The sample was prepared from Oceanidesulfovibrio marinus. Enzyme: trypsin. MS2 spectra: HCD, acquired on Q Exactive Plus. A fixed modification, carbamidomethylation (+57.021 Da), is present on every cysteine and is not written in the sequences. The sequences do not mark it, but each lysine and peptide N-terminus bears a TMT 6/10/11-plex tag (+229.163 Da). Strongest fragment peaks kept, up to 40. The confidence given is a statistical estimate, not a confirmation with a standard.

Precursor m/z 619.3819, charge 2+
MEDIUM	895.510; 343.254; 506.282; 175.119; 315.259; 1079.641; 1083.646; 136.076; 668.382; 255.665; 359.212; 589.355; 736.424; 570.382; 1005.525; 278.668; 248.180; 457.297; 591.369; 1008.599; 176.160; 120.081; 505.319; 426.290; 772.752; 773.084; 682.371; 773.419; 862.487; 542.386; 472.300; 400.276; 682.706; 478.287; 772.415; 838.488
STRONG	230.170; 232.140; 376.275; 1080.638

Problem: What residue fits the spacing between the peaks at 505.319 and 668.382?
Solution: It works out to 163.063, which fits tyrosine (Y) (residue mass 163.063).

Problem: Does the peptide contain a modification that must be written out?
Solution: No.

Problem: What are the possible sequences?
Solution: IGGIYEK
Confidence in the match: 0.99

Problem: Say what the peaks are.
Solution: imm. Y = 136.076 | cleaved tag = 230.170 | a1 = 315.259 | b1 = 343.254 | y1 = 376.275 | b2 = 400.276 | b3 = 457.297 | y2 = 505.319 | a4 = 542.386 | b4 = 570.382 | y3 = 668.382 | y5 = 838.488 | b6 = 862.487 | y6 = 895.510

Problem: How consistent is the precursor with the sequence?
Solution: Compared with the calculated m/z (619.3815), the error amounts to +0.7 ppm.